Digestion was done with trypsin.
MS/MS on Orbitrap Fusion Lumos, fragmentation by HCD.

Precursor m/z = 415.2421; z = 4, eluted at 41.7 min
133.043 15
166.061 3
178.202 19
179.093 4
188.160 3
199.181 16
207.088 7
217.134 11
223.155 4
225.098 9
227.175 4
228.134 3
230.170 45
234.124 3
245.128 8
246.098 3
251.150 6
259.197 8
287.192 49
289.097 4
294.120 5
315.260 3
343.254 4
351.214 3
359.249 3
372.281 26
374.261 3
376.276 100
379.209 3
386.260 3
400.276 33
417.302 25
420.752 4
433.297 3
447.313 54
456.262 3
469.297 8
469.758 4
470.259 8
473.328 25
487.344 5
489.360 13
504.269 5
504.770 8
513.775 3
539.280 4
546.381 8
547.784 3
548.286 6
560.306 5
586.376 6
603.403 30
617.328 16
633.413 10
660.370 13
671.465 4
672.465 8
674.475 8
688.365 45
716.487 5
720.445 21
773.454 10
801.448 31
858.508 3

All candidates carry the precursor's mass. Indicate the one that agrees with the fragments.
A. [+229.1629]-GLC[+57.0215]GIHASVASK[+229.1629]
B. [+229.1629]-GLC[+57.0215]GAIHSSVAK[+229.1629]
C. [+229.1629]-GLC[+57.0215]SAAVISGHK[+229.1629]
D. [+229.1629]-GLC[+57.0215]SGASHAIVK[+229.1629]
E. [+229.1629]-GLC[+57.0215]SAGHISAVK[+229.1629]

Choice B, [+229.1629]-GLC[+57.0215]GAIHSSVAK[+229.1629].

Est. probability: 99%
Annotated peaks: 376.276: y1 +K[+229.1629]; 447.313: y2 +A; 546.381: y3 +V; 633.413: y4 +S; 720.445: y5 +S; 287.192: b1 +[+229.1629]-G; 400.276: b2 +L; 560.306: b3 +C[+57.0215]; 617.328: b4 +G; 688.365: b5 +A; 801.448: b6 +I; 469.758: b7²⁺ +H; 359.249: y1-NH3; 504.269: b8-H2O²⁺; 547.784: b9-H2O²⁺; 259.197: a1; 372.281: a2; 660.370: a5; 773.454: a6; 207.088: int(HS-H2O); 223.155: int(IH-CO); 225.098: int(HS); 251.150: int(IH); 289.097: int(C[+57.0215]GA); 379.209: int(GAIH); 133.043: imm C(cam); 230.170: whole tag